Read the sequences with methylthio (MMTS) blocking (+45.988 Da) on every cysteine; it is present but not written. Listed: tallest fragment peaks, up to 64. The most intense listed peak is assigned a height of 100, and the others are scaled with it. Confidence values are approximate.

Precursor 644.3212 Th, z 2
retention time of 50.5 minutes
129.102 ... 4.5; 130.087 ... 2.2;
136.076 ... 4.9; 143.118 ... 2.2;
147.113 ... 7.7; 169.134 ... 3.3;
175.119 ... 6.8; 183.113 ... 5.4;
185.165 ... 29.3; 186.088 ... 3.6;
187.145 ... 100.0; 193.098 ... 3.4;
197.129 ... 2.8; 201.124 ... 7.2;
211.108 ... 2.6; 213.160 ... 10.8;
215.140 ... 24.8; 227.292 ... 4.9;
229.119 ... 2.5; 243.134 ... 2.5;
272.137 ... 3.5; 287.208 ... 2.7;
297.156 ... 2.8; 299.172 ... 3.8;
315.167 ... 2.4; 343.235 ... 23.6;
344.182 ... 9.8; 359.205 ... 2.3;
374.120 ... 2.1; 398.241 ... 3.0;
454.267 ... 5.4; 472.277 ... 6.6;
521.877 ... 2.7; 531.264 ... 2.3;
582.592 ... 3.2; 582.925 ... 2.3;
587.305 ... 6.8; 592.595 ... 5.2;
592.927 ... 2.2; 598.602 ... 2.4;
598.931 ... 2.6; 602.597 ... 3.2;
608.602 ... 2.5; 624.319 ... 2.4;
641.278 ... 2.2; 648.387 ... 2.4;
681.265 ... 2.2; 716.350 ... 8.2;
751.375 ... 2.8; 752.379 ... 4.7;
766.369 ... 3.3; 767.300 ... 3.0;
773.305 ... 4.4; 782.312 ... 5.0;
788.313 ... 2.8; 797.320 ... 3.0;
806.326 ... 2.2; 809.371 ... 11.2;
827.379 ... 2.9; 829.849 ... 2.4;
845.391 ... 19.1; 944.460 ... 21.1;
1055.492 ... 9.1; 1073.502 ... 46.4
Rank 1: TIEVEEDEPVK
Probability: 99%
PTMs: none
Chemical formula: C55H90N12O23
Theoretical neutral mass: 1286.6242 Da
Precursor error: +2.8 ppm
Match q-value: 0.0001
Observed mass: 1286.628 Da
Ion assignments: 187.145 (a2); 1073.502 (y9); 215.140 (b2); 343.235 (y3); 944.460 (y8); 845.391 (y7); 344.182 (b3); 1055.492 (y9-H2O); 716.350 (y6); 147.113 (y1); 201.124 (int(EV-CO)); 587.305 (y5); 472.277 (y4); 454.267 (y4-H2O); 129.102 (y1-H2O); 827.379 (y7-H2O); 197.129 (b2-H2O); 211.108 (int(EV-H2O)); 243.134 (int(IE)); 229.119 (int(EV)); 130.087 (y1-NH3); 374.120 (int(EED))

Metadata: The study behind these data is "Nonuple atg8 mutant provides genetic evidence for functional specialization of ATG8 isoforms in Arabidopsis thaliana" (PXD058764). Species of origin: Arabidopsis thaliana. The study tests whether the nine ATG8 isoforms of Arabidopsis thaliana have specialised functions, using a nonuple atg8 mutant complemented with single isoforms. Proximity labelling proteomics (TurboID fused to ATG8A or ATG8H, with TurboID alone as control) in seedlings under nitrogen starvation or control medium identifies isoform-specific interactors. Proteolysis: trypsin. Acquisition: HCD on Orbitrap Exploris 480.